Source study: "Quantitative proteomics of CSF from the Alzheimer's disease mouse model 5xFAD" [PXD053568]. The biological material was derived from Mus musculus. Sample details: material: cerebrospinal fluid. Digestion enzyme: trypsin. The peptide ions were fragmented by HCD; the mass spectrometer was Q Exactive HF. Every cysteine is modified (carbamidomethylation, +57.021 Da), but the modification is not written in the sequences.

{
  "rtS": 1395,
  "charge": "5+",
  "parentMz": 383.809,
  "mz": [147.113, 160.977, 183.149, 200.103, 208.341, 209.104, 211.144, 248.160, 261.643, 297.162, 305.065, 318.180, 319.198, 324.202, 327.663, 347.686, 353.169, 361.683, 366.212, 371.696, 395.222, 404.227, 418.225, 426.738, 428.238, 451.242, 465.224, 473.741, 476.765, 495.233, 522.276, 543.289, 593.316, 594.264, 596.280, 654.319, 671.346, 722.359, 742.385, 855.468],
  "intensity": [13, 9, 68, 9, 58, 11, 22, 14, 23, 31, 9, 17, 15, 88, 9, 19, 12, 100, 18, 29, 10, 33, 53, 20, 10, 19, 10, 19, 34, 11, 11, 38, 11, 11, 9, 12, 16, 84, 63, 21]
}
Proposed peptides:
1. KGQHAAEIQPLAQSHATK | 0.99
Modified residues: none | Share of listed intensity explained: 72% | Cleavages seen: 13 of 17 | Source protein: Myoglobin (Mb, P04247) | Residues: 80-97 | Protein's organism: Mus musculus | Order not shown by the fragments: K1-H4, S14-H15
Fragment annotation: 147.113 is y1, 183.149 is PL-CO internal, 200.103 is AQ internal, 209.104 is HA internal, 211.144 is PL internal, 248.160 is y2, 261.643 is b5 2+, 297.162 is b6 2+, 318.180 is y9 3+, 319.198 is y3, 327.663 is y6-NH3 2+, 353.169 is b7-NH3 2+, 361.683 is b7 2+, 371.696 is y7 2+, 418.225 is b8 2+, 428.238 is y8 2+, 451.242 is b4, 473.741 is b9-NH3 2+, 476.765 is y9 2+, 522.276 is b5, 543.289 is y5, 593.316 is b6, 654.319 is y6-NH3, 671.346 is y6, 722.359 is b7, 742.385 is y7, 855.468 is y8